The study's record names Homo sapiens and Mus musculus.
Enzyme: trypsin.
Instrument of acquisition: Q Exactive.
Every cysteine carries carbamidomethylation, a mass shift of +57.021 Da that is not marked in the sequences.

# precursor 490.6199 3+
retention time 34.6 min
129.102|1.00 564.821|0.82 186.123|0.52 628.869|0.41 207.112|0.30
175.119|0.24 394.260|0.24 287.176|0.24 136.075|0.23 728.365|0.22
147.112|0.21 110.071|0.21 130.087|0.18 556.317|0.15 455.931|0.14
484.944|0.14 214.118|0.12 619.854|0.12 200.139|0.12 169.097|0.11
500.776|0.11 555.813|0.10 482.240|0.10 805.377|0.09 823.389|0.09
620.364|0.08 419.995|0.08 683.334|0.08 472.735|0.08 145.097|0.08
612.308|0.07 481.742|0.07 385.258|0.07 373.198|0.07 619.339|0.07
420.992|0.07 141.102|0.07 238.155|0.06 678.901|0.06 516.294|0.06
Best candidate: NVKPEDVKRVASK, fairly confident
Molecular formula: C63H112N20O20 | Mass error: +1.2 ppm | Explained intensity: 54% | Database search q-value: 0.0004 | Protein match: Mitochondrial-processing peptidase subunit alpha (PMPCA, Q10713) | Residues the ladder does not order: N1-V2, E5-D6, V7-S12
Fragment assignments:
y1-H2O+: 129.102
y1-NH3+: 130.087
y1+: 147.112
a2+: 186.123
b2+: 214.118
y7-H2O++: 385.258
y7++: 394.260
prec-NH3+++: 484.944
y9++: 516.294
y10-H2O++: 555.813
y10++: 564.821
y11++: 628.869
b6+: 683.334